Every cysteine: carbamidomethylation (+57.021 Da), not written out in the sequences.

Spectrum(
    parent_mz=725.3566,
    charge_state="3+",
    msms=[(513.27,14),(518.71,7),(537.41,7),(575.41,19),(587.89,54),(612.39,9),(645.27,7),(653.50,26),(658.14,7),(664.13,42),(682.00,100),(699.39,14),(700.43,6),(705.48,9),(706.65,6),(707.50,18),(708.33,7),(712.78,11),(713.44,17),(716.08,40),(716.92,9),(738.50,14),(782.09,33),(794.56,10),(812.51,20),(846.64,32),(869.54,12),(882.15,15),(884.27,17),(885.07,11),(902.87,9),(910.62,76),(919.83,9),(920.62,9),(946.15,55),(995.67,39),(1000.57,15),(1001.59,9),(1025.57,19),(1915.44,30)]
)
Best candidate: AIVAGAESLGMPSMVHGM(+15.99)FPR, low, 55%; alternatively AIVAGAESLGMPSM(+15.99)VHGMFPR, low, 40%
Observed mass: 2173.048 Da
Fragment annotation for the first candidate:
m/z 682.00: y12++
m/z 910.62: y17++
m/z 946.15: y18++
m/z 587.89: y10++
m/z 664.13: y19+++
m/z 995.67: y19++
m/z 782.09: y14++
m/z 846.64: y15++
m/z 653.50: y11++
m/z 812.51: b9
m/z 882.15: y16++
m/z 1000.57: b11 or b20++
m/z 699.39: b8
m/z 738.50: y13++
m/z 869.54: b10
m/z 794.56: b9-H2O
m/z 612.39: b7
m/z 645.27: y11-NH3++
m/z 700.43: b8 13C

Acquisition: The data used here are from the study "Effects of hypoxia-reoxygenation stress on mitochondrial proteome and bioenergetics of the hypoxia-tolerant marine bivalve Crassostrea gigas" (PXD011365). Sample: Magallana gigas. Sample details: material: gill mitochondria; extract: phosphoprotein-enriched mitochondrial proteins. Digested with trypsin. Fragments were measured at unit resolution, so match them within 0.5 m/z.